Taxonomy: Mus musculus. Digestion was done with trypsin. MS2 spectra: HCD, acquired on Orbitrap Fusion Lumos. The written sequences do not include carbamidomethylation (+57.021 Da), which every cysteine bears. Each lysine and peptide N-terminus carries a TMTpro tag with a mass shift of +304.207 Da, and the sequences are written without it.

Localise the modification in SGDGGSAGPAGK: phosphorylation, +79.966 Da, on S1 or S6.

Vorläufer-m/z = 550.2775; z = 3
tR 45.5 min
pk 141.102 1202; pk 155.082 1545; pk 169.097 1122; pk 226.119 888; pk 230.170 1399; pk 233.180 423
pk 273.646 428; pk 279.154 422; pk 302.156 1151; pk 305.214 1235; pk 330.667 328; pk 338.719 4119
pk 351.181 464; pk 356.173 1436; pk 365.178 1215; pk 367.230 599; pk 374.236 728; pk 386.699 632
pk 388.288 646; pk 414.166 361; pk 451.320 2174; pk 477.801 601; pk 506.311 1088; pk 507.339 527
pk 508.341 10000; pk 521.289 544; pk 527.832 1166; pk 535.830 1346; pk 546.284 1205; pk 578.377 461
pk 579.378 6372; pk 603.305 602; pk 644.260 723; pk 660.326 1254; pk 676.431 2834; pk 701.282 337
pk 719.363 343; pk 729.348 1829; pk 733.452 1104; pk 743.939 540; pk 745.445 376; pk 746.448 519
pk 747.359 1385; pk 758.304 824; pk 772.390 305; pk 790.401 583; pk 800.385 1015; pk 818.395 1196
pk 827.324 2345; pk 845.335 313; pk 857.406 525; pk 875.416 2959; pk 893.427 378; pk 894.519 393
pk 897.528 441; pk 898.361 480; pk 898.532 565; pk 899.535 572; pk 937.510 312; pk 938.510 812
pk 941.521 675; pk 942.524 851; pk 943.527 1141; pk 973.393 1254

Looking at b(3) at 644.260, b(4) at 701.282 and b(5) at 758.304, the match is with S1, not with S6. The modified residue is S1: S(+79.97)GDGGSAGPAGK.

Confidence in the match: 0.99
Identified fragments: y(1) = 451.320 | y(2) = 508.341 | y(3) = 579.378 | y(4) = 676.431 | y(4)++ = 338.719 | y(5) = 733.452 | y(5)++ = 367.230 | b(3) = 644.260 | b(4) = 701.282 | b(5) = 758.304 | b(6) = 845.335 | b(8) = 973.393 | b(3)-H3PO4 = 546.284 | b(4)-H3PO4 = 603.305 | b(5)-H3PO4 = 660.326 | b(6)-H3PO4 = 747.359 | b(6)-H2O = 827.324 | b(7)-H3PO4 = 818.395 | b(7)-H2O = 898.361 | b(8)-H3PO4 = 875.416 | int. PA-CO = 141.102 | int. GP = 155.082 | int. PA = 169.097 | int. AGP = 226.119 | whole tag = 305.214